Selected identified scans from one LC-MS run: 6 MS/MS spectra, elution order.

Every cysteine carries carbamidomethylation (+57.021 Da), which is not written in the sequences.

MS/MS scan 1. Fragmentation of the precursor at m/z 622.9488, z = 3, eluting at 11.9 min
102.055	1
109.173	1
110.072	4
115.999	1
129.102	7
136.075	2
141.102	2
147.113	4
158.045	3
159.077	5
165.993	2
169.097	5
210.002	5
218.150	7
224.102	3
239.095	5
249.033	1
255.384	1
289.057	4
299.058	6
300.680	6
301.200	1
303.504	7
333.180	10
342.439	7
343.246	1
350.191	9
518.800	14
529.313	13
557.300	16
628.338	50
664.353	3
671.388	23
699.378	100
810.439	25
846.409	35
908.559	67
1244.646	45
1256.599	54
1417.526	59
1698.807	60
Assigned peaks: b7 699.378, b6 628.338, b8 846.409, b5 557.300, y3 333.180, b7(2+) 350.191, y2 218.150, y1-H2O 129.102, y1 147.113, immonium E 102.055
Shortlist:
1. LRDTAAAM(+15.99)NACEDVDAK (fairly high, 90%)

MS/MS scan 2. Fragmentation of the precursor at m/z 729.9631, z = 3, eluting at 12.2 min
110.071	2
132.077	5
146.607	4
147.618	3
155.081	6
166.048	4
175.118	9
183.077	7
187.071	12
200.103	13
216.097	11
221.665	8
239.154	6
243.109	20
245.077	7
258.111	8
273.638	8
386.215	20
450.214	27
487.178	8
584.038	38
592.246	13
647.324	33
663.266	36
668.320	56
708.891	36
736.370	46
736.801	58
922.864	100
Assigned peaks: y17(2+) 922.864, y13(2+) 736.801, y7 736.370, y12(2+) 663.266, y4 450.214, y4-CH4SO 386.215, int(AGA) 200.103, int(GE) 187.071, b3 216.097, y1 175.118, int(DE) 245.077
Shortlist:
1. GSAGAGEGEFDDDEDSAKGM(+15.99)AR (fairly high, 90%)

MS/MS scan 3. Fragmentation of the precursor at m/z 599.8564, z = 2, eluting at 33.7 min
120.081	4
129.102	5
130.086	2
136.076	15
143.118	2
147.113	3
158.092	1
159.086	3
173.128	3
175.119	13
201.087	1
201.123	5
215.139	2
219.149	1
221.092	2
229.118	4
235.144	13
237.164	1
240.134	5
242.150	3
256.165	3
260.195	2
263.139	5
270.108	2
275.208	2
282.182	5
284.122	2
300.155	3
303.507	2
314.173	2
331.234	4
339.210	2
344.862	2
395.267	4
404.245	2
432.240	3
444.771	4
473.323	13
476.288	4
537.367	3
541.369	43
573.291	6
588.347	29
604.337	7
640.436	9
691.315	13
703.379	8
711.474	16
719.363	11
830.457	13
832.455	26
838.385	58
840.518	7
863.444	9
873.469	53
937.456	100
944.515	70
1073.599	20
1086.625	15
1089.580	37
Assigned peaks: y5 541.369, y7 711.474, y6 640.436, y8 840.518, b2 201.123, y1-H2O 129.102, b3-H2O 240.134, y3 331.234, a2 173.128, y1 147.113, y2 260.195, y1-NH3 130.086
Shortlist:
1. LSGTEAVPIALK (fairly high, 90%)

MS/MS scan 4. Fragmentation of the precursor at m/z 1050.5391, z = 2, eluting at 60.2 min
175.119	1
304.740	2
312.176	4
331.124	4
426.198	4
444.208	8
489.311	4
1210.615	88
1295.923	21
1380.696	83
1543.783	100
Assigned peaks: y13 1543.783, y10 1210.615, b5 444.208, y2 312.176, int(ENS) 331.124, b5-H2O 426.198, y1 175.119
Shortlist:
1. ITGGDIYGIVNENSLIEHR (fairly high, 90%)

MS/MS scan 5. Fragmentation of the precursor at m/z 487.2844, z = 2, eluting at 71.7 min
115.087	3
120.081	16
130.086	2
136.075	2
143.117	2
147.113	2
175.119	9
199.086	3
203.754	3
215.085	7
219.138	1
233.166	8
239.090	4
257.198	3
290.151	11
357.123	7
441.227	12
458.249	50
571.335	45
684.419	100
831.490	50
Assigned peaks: y5 684.419, y3 458.249, y6 831.490, y4 571.335, immonium F 120.081, y3-NH3 441.227, b3 290.151, y1 175.119, a2 115.087
Shortlist:
1. AAFLLPWR (high, 99%)

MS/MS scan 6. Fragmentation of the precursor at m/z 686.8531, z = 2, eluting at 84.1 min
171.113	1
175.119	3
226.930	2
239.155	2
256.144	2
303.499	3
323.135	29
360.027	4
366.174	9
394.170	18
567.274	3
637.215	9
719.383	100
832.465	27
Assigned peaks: y7 719.383, b3 323.135, y8 832.465, b4 394.170, a4 366.174, y1 175.119
Shortlist:
1. (-17.03)-QPNAFLPFGVGSR (fairly high, 90%)

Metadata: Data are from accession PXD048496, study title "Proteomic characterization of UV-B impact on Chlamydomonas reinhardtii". Sample from Chlamydomonas reinhardtii. Sample conditions: material: cells, membrane-enriched pellet; treatment: UV-B; time: 16 h; medium: High Salt Medium. enzyme=trypsin. Instrument: Q Exactive HF.